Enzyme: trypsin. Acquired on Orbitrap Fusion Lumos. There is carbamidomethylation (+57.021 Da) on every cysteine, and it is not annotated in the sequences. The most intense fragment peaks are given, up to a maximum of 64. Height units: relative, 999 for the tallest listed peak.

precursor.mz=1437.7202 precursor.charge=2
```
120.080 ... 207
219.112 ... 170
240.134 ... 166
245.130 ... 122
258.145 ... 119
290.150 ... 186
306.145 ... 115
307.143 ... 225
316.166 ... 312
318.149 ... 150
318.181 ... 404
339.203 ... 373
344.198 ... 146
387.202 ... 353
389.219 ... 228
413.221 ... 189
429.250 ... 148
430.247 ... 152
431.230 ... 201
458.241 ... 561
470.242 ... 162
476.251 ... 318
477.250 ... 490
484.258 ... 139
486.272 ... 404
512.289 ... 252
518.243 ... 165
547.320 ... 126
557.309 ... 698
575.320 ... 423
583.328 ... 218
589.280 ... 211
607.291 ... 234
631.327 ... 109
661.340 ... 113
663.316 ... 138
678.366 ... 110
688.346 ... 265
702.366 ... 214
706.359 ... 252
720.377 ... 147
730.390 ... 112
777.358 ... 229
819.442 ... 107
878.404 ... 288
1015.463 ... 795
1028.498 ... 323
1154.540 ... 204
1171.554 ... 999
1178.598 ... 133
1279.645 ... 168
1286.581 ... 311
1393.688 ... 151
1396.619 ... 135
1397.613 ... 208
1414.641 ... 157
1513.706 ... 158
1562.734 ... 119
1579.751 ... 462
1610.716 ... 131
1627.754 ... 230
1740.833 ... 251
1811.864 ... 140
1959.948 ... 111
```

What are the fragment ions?
y2+ 307.14; y4+ 477.25; y6+ 663.32; y7+ 777.36; y8+ 878.40; y9+ 1015.46; y11+ 1171.55; y12+ 1286.58; y13+ 1414.64; y14+ 1513.71; y15+ 1627.75; y16+ 1740.83; y17+ 1811.86; y19++ 1028.50; b3+ 318.18; b4+ 389.22; b5+ 476.25; b6+ 575.32; b7+ 706.36; b8+ 819.44; y13-H2O+ 1396.62; y13-NH3+ 1397.61; y15-NH3+ 1610.72; b5-H2O+ 458.24; b6-H2O+ 557.31; b7-H2O+ 688.35; a6+ 547.32; a7+ 678.37; AF internal 219.11; ASV-H2O internal 240.13; ML internal 245.13; ASV internal 258.15; AFA internal 290.15; FAS internal 306.15; PFA internal 316.17; SVM internal 318.15; VML internal 344.20; LPFA internal 429.25; SVML internal 431.23; Imm-F 120.08

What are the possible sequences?
- VAFASVMLPFALNVQDGVHTNADGLCK, 99%